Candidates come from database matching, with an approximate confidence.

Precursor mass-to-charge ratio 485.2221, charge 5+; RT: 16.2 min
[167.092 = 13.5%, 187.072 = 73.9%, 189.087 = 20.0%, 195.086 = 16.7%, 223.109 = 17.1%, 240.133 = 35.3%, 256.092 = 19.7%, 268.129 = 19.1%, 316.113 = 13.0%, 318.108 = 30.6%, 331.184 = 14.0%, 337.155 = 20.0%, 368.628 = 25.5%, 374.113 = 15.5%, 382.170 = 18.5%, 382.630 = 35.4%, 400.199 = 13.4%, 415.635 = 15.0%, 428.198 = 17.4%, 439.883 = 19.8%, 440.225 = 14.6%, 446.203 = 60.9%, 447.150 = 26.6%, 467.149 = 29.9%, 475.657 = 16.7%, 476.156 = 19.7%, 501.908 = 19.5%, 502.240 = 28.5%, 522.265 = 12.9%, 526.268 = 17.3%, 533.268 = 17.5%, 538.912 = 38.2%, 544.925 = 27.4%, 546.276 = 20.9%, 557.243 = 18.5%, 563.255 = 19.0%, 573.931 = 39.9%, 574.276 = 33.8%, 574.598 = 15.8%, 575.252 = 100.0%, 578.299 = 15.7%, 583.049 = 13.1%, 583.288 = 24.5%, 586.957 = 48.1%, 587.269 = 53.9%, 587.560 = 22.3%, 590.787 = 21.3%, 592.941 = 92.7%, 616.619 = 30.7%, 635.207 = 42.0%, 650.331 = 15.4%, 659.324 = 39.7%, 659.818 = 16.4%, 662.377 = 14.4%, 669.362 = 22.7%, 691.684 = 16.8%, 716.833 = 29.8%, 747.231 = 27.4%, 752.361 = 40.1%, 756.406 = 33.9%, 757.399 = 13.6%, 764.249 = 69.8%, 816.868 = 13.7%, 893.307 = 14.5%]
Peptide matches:
  KMADEAGSEADHEGTHSTKRGHA (99%)
Modifications: none
Mass error: +0.6 ppm
Explained intensity: 46%
Bond coverage: 14 of 22
Protein's organism: Homo sapiens
Residues whose order the peaks leave open: K1-A3, G14-H16, T18-K19, R20-A23
Peak labels:
- y_4, 440.225
- y_6 +TK, 669.362
- y_7 +S, 756.406
- y_10²⁺ +GTH, 526.268
- y_11²⁺ +E, 590.787
- y_12²⁺ +H, 659.324
- y_12³⁺, 439.883
- y_13²⁺ +D, 716.833
- y_14²⁺ +A, 752.361
- y_14³⁺, 501.908
- y_15²⁺ +E, 816.868
- y_15³⁺, 544.925
- y_16³⁺ +S, 573.931
- y_17³⁺ +G, 592.941
- y_18³⁺ +A, 616.619
- b_3 +KMA, 331.184
- b_4 +D, 446.203
- b_5 +E, 575.252
- y_12-H2O²⁺, 650.331
- b_4-H2O, 428.198
- b_5-H2O, 557.243
- ADE internal, 316.113
- MAD internal, 318.108
- MADE internal, 447.150
- y_14³⁺ 13C, 502.240
- y_12²⁺ 13C, 659.818
- y_7 13C, 757.399

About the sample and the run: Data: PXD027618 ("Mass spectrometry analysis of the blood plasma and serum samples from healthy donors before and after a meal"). The sample material stems from Homo sapiens. The spectra come from peptides that were not subjected to protease digestion. Instrument: Q Exactive HF.